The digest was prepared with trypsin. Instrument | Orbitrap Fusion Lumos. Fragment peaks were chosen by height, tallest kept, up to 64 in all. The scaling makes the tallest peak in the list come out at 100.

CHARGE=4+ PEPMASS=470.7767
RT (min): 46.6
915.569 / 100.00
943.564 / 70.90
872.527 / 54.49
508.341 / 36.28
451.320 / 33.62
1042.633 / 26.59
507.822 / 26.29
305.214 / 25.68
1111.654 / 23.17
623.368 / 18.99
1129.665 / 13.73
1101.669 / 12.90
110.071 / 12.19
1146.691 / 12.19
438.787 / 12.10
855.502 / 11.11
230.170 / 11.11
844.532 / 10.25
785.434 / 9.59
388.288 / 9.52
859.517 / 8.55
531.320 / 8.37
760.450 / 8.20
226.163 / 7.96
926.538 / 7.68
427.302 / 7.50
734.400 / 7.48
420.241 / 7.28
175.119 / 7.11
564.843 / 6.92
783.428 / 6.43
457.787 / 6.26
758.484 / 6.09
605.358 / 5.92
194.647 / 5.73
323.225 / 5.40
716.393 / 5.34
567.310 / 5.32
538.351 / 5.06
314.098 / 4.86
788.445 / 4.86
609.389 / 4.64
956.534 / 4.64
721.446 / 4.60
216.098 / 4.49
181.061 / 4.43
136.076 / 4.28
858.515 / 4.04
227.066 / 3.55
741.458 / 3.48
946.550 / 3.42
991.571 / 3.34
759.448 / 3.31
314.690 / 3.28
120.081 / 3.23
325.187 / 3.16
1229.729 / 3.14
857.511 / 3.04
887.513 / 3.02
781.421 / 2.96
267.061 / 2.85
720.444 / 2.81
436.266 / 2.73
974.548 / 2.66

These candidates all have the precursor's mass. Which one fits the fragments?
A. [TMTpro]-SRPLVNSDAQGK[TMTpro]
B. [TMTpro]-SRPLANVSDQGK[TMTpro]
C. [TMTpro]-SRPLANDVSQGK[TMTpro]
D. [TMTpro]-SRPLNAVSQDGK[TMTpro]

The answer is D. Looking at matched b and y ions, we get 4 for A, 7 for B, 5 for C and 9 for D.

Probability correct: 99%
Peaks accounted for: 451.320 is y1 | 226.163 is y1++ | 508.341 is y2 | 623.368 is y3 | 758.484 is b4 | 872.527 is b5 | 943.564 is b6 | 1042.633 is b7 | 1129.665 is b8 | 605.358 is y3-H2O | 734.400 is y4-NH3 | 531.320 is b2-NH3 | 314.690 is b3-NH3++ | 741.458 is b4-NH3 | 855.502 is b5-NH3 | 926.538 is b6-NH3 | 1111.654 is b8-H2O | 844.532 is a5 | 915.569 is a6 | 1101.669 is a8 | 216.098 is int. SQ | 325.187 is int. PLN | 305.214 is whole tag